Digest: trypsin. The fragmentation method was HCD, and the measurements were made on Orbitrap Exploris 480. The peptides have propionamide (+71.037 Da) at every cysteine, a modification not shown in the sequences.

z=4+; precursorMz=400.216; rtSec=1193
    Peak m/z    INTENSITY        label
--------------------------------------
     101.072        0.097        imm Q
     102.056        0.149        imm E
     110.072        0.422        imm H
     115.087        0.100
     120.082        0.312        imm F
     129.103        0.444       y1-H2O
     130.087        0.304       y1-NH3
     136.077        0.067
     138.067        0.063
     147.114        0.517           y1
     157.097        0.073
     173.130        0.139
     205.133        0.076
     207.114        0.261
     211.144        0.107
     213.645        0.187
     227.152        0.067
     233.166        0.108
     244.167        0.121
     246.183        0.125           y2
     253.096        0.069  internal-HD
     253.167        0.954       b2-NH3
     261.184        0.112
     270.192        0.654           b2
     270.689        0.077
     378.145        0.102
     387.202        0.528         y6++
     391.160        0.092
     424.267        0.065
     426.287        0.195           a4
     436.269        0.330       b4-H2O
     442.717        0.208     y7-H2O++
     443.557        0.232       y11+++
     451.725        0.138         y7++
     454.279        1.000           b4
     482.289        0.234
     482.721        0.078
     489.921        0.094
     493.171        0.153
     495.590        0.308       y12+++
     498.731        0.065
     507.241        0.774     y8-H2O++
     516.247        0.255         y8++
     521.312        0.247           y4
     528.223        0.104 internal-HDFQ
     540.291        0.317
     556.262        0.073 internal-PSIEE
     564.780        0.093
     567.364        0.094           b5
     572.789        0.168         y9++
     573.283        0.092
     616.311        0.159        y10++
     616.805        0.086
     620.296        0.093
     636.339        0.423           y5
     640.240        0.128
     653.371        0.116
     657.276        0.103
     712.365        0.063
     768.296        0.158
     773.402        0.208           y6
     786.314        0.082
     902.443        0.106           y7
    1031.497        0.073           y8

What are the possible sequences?
LRPSIEEHDFQVK (confidence 0.99)

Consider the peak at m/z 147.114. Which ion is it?
The signal at m/z 147.114 is annotated y1: the last residue (K), charge 1+.

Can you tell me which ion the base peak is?
The signal at m/z 454.279 corresponds to b4, namely the first 4 residues (LRPS), charge 1+.